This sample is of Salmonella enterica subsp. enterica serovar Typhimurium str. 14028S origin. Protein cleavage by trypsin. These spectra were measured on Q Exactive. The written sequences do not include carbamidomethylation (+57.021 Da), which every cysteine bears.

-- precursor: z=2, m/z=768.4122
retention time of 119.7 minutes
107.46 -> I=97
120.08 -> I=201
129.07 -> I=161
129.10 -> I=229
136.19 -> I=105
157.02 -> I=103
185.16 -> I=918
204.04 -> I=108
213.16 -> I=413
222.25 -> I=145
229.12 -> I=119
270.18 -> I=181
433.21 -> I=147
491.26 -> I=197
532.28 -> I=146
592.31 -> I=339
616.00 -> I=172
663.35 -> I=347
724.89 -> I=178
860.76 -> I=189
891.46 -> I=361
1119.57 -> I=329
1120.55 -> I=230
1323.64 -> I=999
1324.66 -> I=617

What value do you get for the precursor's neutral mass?
1534.810 Da, the result of (m/z minus 1.00728) times 2.

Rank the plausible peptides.
#1 IVGFDIDLATALCK (confidence 0.99)

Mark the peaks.
120.08 (F immonium), 129.10 (y1-18), 185.16 (a2), 213.16 (b2), 229.12 (internal DI), 270.18 (b3), 433.21 (internal GFDI), 491.26 (y4), 532.28 (b5), 592.31 (y5), 663.35 (y6), 891.46 (y8), 1119.57 (y10), 1323.64 (y12)

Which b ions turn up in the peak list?
b2, b3 and b5.

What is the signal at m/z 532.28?
m/z: 532.28 | Ion: b5 | Description: the first 5 residues (IVGFD), charge 1+